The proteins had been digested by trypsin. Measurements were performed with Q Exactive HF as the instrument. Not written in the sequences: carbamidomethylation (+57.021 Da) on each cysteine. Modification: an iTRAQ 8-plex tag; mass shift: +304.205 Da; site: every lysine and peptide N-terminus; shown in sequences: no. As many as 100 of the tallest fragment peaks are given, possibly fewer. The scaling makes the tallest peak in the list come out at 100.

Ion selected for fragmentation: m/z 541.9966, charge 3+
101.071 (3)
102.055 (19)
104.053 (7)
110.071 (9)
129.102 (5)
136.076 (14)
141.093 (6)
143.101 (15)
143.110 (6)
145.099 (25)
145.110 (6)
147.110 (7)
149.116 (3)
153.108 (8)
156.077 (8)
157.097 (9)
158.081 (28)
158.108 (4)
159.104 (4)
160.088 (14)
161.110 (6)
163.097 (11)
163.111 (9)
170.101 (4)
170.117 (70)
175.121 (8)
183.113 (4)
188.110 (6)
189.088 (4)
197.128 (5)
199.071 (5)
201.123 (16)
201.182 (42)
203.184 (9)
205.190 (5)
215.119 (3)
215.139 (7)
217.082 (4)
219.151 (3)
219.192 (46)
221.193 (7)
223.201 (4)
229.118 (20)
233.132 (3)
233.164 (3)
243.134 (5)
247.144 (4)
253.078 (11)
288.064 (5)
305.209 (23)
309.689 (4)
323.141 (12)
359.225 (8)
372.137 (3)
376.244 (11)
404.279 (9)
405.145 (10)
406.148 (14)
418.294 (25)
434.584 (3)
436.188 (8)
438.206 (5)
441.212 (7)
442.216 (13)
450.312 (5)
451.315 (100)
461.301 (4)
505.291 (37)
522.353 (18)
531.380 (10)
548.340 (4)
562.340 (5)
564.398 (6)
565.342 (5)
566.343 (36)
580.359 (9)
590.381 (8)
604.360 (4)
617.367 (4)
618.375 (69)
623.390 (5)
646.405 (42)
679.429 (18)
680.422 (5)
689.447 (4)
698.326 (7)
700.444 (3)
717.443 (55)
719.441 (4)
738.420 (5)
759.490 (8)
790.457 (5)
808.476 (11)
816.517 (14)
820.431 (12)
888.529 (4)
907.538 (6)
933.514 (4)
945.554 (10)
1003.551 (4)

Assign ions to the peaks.
y1 451.32
b3 618.38
b4 717.44
b2 505.29
y2 566.34
intact tag 305.21
imm. E 102.06
y3 679.43
b5 816.52
y4 808.48
b6 945.55
a3 590.38
y5 907.54
y4-H2O 790.46
a4 689.45

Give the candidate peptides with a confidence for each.
AELVVELDK [confident, 99%]